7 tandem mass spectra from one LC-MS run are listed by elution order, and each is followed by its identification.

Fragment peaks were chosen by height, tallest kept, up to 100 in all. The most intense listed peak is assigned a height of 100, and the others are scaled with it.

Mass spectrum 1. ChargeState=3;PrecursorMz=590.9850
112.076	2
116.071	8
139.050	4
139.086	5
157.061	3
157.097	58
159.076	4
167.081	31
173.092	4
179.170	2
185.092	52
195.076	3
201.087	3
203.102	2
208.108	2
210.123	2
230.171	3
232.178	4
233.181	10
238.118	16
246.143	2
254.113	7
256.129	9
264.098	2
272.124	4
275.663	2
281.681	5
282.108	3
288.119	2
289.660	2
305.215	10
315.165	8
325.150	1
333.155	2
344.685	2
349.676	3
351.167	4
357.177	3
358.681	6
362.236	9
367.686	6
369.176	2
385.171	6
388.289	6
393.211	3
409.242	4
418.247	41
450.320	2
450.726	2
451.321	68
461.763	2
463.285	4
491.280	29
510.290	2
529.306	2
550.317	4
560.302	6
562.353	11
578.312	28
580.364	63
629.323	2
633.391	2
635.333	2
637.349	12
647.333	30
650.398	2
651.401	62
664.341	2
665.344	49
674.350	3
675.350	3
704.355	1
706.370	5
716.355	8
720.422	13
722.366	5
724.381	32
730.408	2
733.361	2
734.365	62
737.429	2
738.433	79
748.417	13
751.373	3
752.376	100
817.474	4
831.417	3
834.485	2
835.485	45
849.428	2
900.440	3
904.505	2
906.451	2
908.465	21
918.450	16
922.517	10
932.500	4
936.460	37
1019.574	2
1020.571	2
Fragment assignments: 451.321 = y(1) +K[TMTpro] | 580.364 = y(2) +E | 651.401 = y(3) +A | 738.433 = y(4) +S | 835.485 = y(5) +P | 418.247 = y(5)^2+ | 922.517 = y(6) +S | 461.763 = y(6)^2+ | 1019.574 = y(7) +P | 510.290 = y(7)^2+ | 362.236 = b(1) +[TMTpro]-G | 491.280 = b(2) +E | 578.312 = b(3) +S | 665.344 = b(4) +S | 752.376 = b(5) +S | 849.428 = b(6) +P | 936.460 = b(7) +S | 562.353 = y(2)-18 | 281.681 = y(2)-18^2+ | 633.391 = y(3)-18 | 720.422 = y(4)-18 | 817.474 = y(5)-18 | 409.242 = y(5)-18^2+ | 904.505 = y(6)-18 | 560.302 = b(3)-18 | 647.333 = b(4)-18 | 734.365 = b(5)-18 | 831.417 = b(6)-18 | 918.450 = b(7)-18 | 463.285 = a(2) | 550.317 = a(3) | 637.349 = a(4) | 724.381 = a(5) | 908.465 = a(7) | 157.097 = int SP-28 | 159.076 = int SA | 167.081 = int SP-18 | 173.092 = int AE-28 | 185.092 = int SP | 201.087 = int AE | 238.118 = int PSA-18 | 254.113 = int SSP-18 | 256.129 = int PSA | 272.124 = int SSP | 288.119 = int SAE | 369.176 = int SPSP | 385.171 = int PSAE | 305.215 = cleaved tag | 1020.571 = y(7) isotope
Assignment: [TMTpro]-GESSSPSPSAEK[TMTpro] - 99%
Formula: C62[13C]14H125N15[15N]4O28
Share of listed intensity explained: 86%
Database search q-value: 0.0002
From protein: Protein ITPRID2 (ITPRID2, P28290)
Position in protein: 312-323
Organism: Homo sapiens
Precursor neutral mass: 1769.933 Da

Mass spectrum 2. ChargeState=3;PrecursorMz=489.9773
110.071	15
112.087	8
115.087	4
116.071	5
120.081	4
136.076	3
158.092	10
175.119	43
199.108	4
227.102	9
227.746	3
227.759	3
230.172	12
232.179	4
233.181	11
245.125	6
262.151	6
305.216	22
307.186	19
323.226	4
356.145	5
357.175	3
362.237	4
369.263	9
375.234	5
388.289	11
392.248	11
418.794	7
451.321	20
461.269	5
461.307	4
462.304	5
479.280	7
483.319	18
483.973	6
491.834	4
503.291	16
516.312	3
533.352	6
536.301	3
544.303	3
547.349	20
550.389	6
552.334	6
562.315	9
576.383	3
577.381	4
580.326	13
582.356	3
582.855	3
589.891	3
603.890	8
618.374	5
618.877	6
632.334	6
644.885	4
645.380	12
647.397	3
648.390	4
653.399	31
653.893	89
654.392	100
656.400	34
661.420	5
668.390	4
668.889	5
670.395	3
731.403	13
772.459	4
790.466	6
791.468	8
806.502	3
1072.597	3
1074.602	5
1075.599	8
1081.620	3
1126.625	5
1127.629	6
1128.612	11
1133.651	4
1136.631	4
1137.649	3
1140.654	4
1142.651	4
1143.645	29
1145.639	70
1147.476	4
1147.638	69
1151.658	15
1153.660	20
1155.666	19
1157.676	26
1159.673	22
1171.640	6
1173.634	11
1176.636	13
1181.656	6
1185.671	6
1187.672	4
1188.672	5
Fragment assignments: 175.119 = y(1) +R | 262.151 = y(2) +S | 375.234 = y(3) +L | 503.291 = y(4) +Q | 632.334 = y(5) +E | 731.403 = y(6) +V | 369.263 = b(1)^2+ +[TMTpro]-K[TMTpro] | 418.794 = b(2)^2+ +V | 483.319 = b(3)^2+ +E | 547.349 = b(4)^2+ +Q | 603.890 = b(5)^2+ +L | 647.397 = b(6)^2+ +S | 158.092 = y(1)-17 | 245.125 = y(2)-17 | 483.973 = parent-18^3+ | 112.087 = R-17 immonium | 305.216 = cleaved tag
Assignment: [TMTpro]-K[TMTpro]VEQLSR - 99%
Formula: C52[13C]14H116N14[15N]4O18
Share of listed intensity explained: 18%
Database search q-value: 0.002
From protein: CCAAT/enhancer-binding protein beta (CEBPB, P17676)
Position in protein: 316-322
Organism: Homo sapiens
Precursor neutral mass: 1466.910 Da

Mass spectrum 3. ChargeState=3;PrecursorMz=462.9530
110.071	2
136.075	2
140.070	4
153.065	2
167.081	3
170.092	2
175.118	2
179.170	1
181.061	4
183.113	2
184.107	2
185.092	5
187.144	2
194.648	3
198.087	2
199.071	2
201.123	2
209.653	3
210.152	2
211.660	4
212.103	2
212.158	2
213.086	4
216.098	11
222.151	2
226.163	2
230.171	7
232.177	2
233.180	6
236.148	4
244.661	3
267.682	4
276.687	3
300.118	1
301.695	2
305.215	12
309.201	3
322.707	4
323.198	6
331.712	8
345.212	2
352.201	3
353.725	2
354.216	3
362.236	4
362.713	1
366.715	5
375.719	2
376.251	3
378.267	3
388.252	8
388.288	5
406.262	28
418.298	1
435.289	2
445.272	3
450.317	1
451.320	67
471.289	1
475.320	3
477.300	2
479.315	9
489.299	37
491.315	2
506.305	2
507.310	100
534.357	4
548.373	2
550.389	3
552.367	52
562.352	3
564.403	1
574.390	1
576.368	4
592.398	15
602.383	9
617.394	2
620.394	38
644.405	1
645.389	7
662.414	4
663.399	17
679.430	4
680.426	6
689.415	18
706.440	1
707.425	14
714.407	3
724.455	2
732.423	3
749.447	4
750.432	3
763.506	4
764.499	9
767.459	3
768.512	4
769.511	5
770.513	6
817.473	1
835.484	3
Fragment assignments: 451.320 = y(1) +K[TMTpro] | 226.163 = y(1)^2+ | 552.367 = y(2) +T | 276.687 = y(2)^2+ | 680.426 = y(3) +Q | 767.459 = y(4) +S | 406.262 = b(1) +[TMTpro]-T | 507.310 = b(2) +T | 620.394 = b(3) +L | 707.425 = b(4) +S | 835.484 = b(5) +Q | 534.357 = y(2)-18 | 267.682 = y(2)-18^2+ | 662.414 = y(3)-18 | 663.399 = y(3)-17 | 331.712 = y(3)-18^2+ | 749.447 = y(4)-18 | 750.432 = y(4)-17 | 375.719 = y(4)-17^2+ | 489.299 = b(2)-18 | 602.383 = b(3)-18 | 689.415 = b(4)-18 | 817.473 = b(5)-18 | 378.267 = a(1) | 479.315 = a(2) | 592.398 = a(3) | 679.430 = a(4) | 183.113 = int LS-18 | 198.087 = int SQ-18 | 201.123 = int LS | 216.098 = int SQ | 305.215 = cleaved tag
Assignment: [TMTpro]-TTLSQTK[TMTpro] - 99%
Formula: C48[13C]14H109N11[15N]4O19
Share of listed intensity explained: 70%
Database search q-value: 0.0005
From protein: Unconventional myosin-Ib (MYO1B, O43795)
Position in protein: 1080-1086
Organism: Homo sapiens
Precursor neutral mass: 1385.837 Da

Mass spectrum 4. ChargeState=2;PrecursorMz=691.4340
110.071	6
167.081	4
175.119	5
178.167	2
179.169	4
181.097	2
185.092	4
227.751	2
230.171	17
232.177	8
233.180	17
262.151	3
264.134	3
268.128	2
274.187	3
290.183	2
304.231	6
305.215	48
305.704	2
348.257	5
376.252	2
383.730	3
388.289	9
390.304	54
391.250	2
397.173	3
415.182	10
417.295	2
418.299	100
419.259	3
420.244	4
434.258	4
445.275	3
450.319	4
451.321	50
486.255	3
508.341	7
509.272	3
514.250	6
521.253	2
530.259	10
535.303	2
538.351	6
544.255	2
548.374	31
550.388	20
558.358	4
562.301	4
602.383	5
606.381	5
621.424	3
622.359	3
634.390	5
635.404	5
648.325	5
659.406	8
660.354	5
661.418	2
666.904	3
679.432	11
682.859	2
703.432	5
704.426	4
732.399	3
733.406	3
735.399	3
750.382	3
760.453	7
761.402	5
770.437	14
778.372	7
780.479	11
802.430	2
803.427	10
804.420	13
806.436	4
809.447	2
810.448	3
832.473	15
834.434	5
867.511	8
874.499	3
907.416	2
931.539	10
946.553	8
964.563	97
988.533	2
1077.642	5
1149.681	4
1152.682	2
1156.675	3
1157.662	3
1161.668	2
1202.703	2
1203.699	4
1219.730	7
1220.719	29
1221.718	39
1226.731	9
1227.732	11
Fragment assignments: 451.321 = y(1) +K[TMTpro] | 550.388 = y(2) +V | 679.432 = y(3) +E | 780.479 = y(4) +T | 867.511 = y(5) +S | 434.258 = y(5)^2+ | 964.563 = y(6) +P | 418.299 = b(1) +[TMTpro]-L | 602.383 = b(3) +PS | 703.432 = b(4) +T | 832.473 = b(5) +E | 931.539 = b(6) +V | 661.418 = y(3)-18 | 946.553 = y(6)-18 | 390.304 = a(1) | 167.081 = int PS-18 | 185.092 = int PS | 415.182 = int PSTE | 514.250 = int PSTEV | 305.215 = cleaved tag
Assignment: [TMTpro]-LPSTEVK[TMTpro] - 90%; or [TMTpro]-IPSTEVK[TMTpro] - 10%
Leucine and isoleucine cannot be told apart here.
Formula: C50[13C]14H110N10[15N]4O18
Share of listed intensity explained: 51%
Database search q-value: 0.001
Precursor neutral mass: 1380.853 Da

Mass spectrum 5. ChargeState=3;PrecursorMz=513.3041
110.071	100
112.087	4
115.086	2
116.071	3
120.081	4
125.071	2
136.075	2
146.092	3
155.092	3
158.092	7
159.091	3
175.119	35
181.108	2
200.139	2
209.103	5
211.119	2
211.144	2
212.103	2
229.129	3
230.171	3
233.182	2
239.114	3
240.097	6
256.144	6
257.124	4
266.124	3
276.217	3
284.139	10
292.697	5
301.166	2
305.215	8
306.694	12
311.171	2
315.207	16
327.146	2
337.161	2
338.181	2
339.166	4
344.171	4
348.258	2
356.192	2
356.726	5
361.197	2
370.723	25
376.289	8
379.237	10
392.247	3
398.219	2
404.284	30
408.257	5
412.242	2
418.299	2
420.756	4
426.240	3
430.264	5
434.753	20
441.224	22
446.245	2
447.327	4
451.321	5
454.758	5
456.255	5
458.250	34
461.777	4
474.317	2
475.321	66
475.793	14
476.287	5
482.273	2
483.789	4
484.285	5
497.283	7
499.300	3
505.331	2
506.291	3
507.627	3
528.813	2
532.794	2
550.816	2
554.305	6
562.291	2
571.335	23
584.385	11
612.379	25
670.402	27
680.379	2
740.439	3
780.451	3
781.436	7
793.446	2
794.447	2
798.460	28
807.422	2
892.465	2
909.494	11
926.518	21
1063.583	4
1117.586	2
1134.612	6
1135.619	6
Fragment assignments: 175.119 = y(1) +R | 361.197 = y(2) +W | 458.250 = y(3) +P | 571.335 = y(4) +L | 670.402 = y(5) +V | 798.460 = y(6) +Q | 926.518 = y(7) +Q | 1063.583 = y(8) +H | 1134.612 = y(9) +A | 404.284 = b(1) +[TMTpro]-V | 475.321 = b(2) +A | 612.379 = b(3) +H | 306.694 = b(3)^2+ | 740.439 = b(4) +Q | 370.723 = b(4)^2+ | 434.753 = b(5)^2+ +Q | 484.285 = b(6)^2+ +V | 158.092 = y(1)-17 | 344.171 = y(2)-17 | 441.224 = y(3)-17 | 554.305 = y(4)-17 | 781.436 = y(6)-17 | 909.494 = y(7)-17 | 1117.586 = y(9)-17 | 426.240 = b(5)-17^2+ | 376.289 = a(1) | 447.327 = a(2) | 584.385 = a(3) | 507.627 = parent-17^3+ | 181.108 = int AH-28 | 209.103 = int AH | 211.144 = int LP | 229.129 = int QQ-28 | 256.144 = int PW-28 | 257.124 = int QQ | 266.124 = int HQ | 284.139 = int PW | 337.161 = int AHQ | 356.192 = int QQV | 110.071 = H immonium | 112.087 = R-17 immonium | 159.091 = W immonium | 305.215 = cleaved tag | 1135.619 = y(9) isotope
Assignment: [TMTpro]-VAHQQVLPWR - 99%
Formula: C65[13C]7H113N19[15N]2O16
Share of listed intensity explained: 76%
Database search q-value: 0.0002
From protein: AP-4 complex subunit beta-1 (AP4B1, Q9Y6B7)
Position in protein: 640-649
Organism: Homo sapiens
Precursor neutral mass: 1536.890 Da

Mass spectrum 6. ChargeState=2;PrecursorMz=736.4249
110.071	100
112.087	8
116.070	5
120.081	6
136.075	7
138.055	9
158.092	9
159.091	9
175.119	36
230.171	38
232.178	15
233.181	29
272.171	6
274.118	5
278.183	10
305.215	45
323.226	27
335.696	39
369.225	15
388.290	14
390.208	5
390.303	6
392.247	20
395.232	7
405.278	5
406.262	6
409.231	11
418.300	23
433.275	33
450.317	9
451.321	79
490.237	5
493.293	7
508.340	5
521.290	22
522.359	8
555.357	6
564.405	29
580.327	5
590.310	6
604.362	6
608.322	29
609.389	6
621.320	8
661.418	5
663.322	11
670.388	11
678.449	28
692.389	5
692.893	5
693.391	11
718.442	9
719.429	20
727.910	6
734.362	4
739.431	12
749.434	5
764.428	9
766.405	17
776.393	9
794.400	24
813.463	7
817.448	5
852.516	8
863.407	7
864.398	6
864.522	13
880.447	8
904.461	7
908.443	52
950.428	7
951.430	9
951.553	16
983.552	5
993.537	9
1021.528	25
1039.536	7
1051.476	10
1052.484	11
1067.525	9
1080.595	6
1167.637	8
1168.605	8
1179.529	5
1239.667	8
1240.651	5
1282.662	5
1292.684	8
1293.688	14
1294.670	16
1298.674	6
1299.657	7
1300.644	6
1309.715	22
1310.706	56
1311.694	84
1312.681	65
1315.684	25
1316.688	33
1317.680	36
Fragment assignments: 451.321 = y(1) +K[TMTpro] | 564.405 = y(2) +L | 678.449 = y(3) +N | 864.522 = y(4) +W | 951.553 = y(5) +S | 1080.595 = y(6) +E | 392.247 = b(1) +[TMTpro]-S | 521.290 = b(2) +E | 608.322 = b(3) +S | 794.400 = b(4) +W | 908.443 = b(5) +N | 1021.528 = b(6) +L | 661.418 = y(3)-17 | 590.310 = b(3)-18 | 776.393 = b(4)-18 | 493.293 = a(2) | 580.327 = a(3) | 766.405 = a(4) | 880.447 = a(5) | 993.537 = a(6) | 727.910 = parent-17^2+ | 159.091 = W immonium | 305.215 = cleaved tag
Assignment: [TMTpro]-SESWNLK[TMTpro] - 99%
Formula: C54[13C]14H108N12[15N]4O19
Share of listed intensity explained: 29%
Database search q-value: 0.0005
From protein: E3 ubiquitin-protein ligase TRIM21 (TRIM21, P19474)
Position in protein: 254-260
Organism: Homo sapiens
Precursor neutral mass: 1470.835 Da

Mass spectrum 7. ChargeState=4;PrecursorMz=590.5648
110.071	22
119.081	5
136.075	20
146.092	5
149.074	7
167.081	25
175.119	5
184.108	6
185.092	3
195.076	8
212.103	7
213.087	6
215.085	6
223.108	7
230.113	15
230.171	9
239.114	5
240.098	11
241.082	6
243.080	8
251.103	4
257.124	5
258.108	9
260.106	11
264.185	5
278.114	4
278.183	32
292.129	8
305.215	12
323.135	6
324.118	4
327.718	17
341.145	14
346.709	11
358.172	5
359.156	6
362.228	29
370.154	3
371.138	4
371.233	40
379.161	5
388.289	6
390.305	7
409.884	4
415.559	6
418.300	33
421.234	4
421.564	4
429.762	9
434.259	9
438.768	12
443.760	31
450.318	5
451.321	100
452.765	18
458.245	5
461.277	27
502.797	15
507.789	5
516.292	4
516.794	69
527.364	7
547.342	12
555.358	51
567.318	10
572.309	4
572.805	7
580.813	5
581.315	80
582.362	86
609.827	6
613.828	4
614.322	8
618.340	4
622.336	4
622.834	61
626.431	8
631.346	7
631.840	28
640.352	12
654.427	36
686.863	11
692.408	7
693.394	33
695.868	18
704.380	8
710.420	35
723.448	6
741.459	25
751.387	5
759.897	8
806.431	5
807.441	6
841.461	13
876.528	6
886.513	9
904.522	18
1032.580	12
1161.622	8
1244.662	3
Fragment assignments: 451.321 = y(1) +K[TMTpro] | 582.362 = y(2) +M | 710.420 = y(3) +Q | 841.461 = y(4) +M | 421.234 = y(4)^2+ | 418.300 = b(1) +[TMTpro]-I | 555.358 = b(2) +H | 278.183 = b(2)^2+ | 654.427 = b(3) +V | 327.718 = b(3)^2+ | 741.459 = b(4) +S | 371.233 = b(4)^2+ | 904.522 = b(5) +Y | 452.765 = b(5)^2+ | 1032.580 = b(6) +Q | 516.794 = b(6)^2+ | 1161.622 = b(7) +E | 581.315 = b(7)^2+ | 631.840 = b(8)^2+ +T | 695.868 = b(9)^2+ +Q | 759.897 = b(10)^2+ +Q | 692.408 = y(3)-18 | 693.394 = y(3)-17 | 723.448 = b(4)-18 | 362.228 = b(4)-18^2+ | 886.513 = b(5)-18 | 443.760 = b(5)-18^2+ | 507.789 = b(6)-18^2+ | 572.309 = b(7)-18^2+ | 572.805 = b(7)-17^2+ | 1244.662 = b(8)-18 | 622.834 = b(8)-18^2+ | 686.863 = b(9)-18^2+ | 751.387 = b(10)-17^2+ | 390.305 = a(1) | 527.364 = a(2) | 626.431 = a(3) | 876.528 = a(5) | 212.103 = int TQ-18 | 223.108 = int SY-28 | 230.113 = int TQ | 240.098 = int QE-18 | 251.103 = int SY | 257.124 = int QQ | 258.108 = int QE | 260.106 = int QM | 292.129 = int YQ | 341.145 = int QET-18 | 358.172 = int TQQ | 359.156 = int QET | 379.161 = int SYQ | 110.071 = H immonium | 136.075 = Y immonium | 305.215 = cleaved tag
Assignment: [TMTpro]-IHVSYQETQQMQMK[TMTpro] - 99%
Formula: C90[13C]14H169N23[15N]4O30S2
Share of listed intensity explained: 77%
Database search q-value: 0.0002
From protein: Kinectin (KTN1, Q86UP2)
Position in protein: 394-407
Organism: Homo sapiens
Precursor neutral mass: 2358.230 Da

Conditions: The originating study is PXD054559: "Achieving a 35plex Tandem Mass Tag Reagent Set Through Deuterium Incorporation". Sample source (organism): Homo sapiens. Experimental condition: material: cells. Proteins were digested with trypsin. The technique used to fragment the peptides was HCD.